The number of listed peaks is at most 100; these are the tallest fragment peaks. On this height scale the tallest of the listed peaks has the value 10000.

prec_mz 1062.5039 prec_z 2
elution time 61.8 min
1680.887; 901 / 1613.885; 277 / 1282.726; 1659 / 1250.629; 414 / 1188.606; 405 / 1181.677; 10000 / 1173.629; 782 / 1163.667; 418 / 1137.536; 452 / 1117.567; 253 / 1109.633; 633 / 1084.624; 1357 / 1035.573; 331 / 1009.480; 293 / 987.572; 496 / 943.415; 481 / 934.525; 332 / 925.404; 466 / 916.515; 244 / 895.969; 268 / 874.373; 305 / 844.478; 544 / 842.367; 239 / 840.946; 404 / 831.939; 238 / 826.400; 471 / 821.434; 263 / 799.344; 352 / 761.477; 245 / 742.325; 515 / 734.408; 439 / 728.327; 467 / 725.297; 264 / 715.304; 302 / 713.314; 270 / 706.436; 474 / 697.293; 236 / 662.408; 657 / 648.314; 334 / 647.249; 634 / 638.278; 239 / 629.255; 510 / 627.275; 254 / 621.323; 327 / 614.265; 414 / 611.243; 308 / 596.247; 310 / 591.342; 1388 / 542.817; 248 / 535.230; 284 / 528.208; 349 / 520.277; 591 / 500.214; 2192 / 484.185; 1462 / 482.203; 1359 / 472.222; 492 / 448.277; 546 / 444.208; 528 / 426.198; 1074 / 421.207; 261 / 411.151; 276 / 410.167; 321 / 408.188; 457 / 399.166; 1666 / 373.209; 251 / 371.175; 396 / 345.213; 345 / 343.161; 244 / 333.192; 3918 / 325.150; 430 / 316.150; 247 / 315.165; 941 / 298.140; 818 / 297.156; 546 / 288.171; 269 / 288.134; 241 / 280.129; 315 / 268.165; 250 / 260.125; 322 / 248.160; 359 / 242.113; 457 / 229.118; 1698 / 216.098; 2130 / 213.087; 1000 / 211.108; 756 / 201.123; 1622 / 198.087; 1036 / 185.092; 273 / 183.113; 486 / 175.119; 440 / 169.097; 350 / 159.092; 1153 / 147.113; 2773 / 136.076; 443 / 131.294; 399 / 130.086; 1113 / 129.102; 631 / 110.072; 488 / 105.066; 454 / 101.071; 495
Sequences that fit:
1) FGSHANQGPLQLGGIYC[Trioxidation]WK - 0.70
2) none of these - 0.30
Fragment ions: imm(Q) 101.071 | imm(H) 110.072 | y1-H2O+ 129.102 | y1-NH3+ 130.086 | imm(Y) 136.076 | y1+ 147.113 | imm(W) 159.092 | int GPL 268.165 | y2+ 333.192 | y3+ 484.185 | b6-H2O+ 596.247 | b6+ 614.265 | y4+ 647.249 | b7-NH3+ 725.297 | b7+ 742.325 | b8+ 799.344 | y7+ 874.373 | b10+ 1009.480 | b11+ 1137.536 | b12+ 1250.629

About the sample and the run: The biological material was derived from Mus musculus. Conditions of this sample: strain: T. gondii ME49 expressing GFP and luciferase; material: bone marrow-derived dendritic cells; treatment: Toxoplasma gondii infection; time: 2 h post-infection. Proteolytic enzyme: trypsin. How were the spectra acquired? On Q Exactive HF, using HCD.